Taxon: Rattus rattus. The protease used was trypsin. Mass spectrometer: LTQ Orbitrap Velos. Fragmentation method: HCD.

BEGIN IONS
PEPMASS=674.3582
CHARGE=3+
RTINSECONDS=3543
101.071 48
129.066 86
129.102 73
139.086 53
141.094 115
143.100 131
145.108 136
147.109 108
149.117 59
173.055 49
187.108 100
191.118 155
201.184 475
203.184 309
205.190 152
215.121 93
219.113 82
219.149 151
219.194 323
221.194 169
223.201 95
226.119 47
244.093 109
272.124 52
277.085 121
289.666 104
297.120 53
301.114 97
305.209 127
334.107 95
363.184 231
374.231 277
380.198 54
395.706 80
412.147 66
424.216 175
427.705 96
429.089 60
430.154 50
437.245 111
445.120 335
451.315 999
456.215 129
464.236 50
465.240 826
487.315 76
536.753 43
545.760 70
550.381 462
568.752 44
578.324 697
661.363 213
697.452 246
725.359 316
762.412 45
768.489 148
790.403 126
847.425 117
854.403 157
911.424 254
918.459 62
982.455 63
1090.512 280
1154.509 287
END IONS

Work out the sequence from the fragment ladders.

Precursor (3+) at m/z 674.3582: neutral mass 2020.053 Da.

y ladder, starting at 19.018 for water plus a proton, read from the C-terminus:
y1 451.315: +432.297 = K(+304.21)
y2 550.381: +99.066 = V
y3 697.452: +147.071 = F
y4 768.489: +71.037 = A
From the final y ion to the whole peptide (MH+): 1252.57 = a stretch that the mass alone does not identify

b series (read from the N-terminus; start 1.007, a proton):
b1 465.240: +464.233 = C(+57.02) with the terminal +304.21
b2 578.324: +113.084 = L/I
b3 725.359: +147.035 = M(+15.99)
b4 854.403: +129.044 = E
b5 911.424: +57.021 = G
b6 982.455: +71.031 = A
b8 1154.509: +172.054 = a gap consistent with D + G

Given the precursor mass, the b ion at 1154.509 and the y ion at 768.489 break bonds that are 99.07 apart: V

Together the steps give (+304.21)-C(+57.02)LM(+15.99)EGA(172.054 Da)VAFVK(+304.21), with each open stretch written as its mass. L is written for L/I.

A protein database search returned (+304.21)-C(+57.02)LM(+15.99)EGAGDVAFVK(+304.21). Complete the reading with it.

The gap of 172.054 is GD, calculated 172.048.
The whole peptide comes to 2020.058 Da, against 2020.053 measured.

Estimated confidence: very high
Ion assignments:
m/z 451.315: y1
m/z 465.240: b1
m/z 578.324: b2
m/z 550.381: y2
m/z 725.359: b3
m/z 1154.509: b8
m/z 1090.512: b8-CH4SO
m/z 911.424: b5
m/z 697.452: y3
m/z 661.363: b3-CH4SO
m/z 854.403: b4
m/z 191.118: int AF-CO
m/z 768.489: y4
m/z 305.209: intact tag
m/z 790.403: b4-CH4SO
m/z 277.085: int M(+15.99)E
m/z 847.425: b5-CH4SO
m/z 437.245: a1
m/z 244.093: int AGD
m/z 301.114: int GAGD
m/z 334.107: int M(+15.99)EG
m/z 129.066: int GA
m/z 219.113: int AF
m/z 982.455: b6
m/z 918.459: b6-CH4SO
m/z 272.124: int GDV
m/z 173.055: int GD
m/z 101.071: int GA-CO